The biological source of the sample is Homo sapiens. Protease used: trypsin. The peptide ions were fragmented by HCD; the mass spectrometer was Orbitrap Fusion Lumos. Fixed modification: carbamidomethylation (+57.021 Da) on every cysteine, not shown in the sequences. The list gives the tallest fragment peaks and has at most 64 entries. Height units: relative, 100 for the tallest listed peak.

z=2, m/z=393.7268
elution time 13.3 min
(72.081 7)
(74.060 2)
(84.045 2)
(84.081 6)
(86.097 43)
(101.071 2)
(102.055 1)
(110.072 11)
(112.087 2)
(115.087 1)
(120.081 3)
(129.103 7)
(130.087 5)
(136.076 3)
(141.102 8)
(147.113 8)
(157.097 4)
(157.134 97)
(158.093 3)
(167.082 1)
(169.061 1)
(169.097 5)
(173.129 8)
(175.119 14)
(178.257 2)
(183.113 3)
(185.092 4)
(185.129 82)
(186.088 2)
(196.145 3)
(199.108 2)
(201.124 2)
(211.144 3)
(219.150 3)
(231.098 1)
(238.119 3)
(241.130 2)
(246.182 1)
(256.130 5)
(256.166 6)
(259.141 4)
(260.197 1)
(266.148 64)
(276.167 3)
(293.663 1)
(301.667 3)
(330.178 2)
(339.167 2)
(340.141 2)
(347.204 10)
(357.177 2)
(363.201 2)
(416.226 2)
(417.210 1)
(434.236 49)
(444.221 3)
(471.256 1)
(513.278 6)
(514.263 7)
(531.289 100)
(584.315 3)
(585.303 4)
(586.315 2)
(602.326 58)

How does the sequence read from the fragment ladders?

A neutral mass of 785.439 Da follows from the precursor at m/z 393.7268 with charge 2+.

y ladder (C-terminus first), start = water + proton (19.018):
y1 175.119: +156.101 = R
y2 276.167: +101.048 = T
y3 347.204: +71.037 = A
y4 434.236: +87.032 = S
y5 531.289: +97.053 = P
y6 602.326: +71.037 = A
What is left from the last y ion to MH+: 184.12 = a gap that may be A + L/I (this step gives no order)

b ladder as read from the N-terminus, with a proton (1.007) as the base:
b2 185.129: +184.122 = a gap that may be A + L/I (this step gives no order)
b3 256.166: +71.037 = A

Result: (184.122 Da)APSATR, incomplete where a mass is shown.

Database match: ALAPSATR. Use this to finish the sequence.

AL accounts for the 184.122 gap (calc. 184.121).
Its calculated mass is 785.440 Da, and the precursor gives 785.439.

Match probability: 99%
Peaks accounted for:
74.060 immonium T
86.097 immonium L/I
112.087 immonium R-17
141.102 int. AP-28
157.097 int. PS-28
157.134 a2
158.093 y1-17
167.082 int. PS-18
169.097 int. AP
175.119 y1
185.092 int. PS
185.129 b2
238.119 int. APS-18
256.130 int. APS
256.166 b3
259.141 y2-17
266.148 y5^2
276.167 y2
301.667 y6^2
330.178 y3-17
347.204 y3
357.177 int. PSAT
416.226 y4-18
417.210 y4-17
434.236 y4
513.278 y5-18
514.263 y5-17
531.289 y5
584.315 y6-18
585.303 y6-17
602.326 y6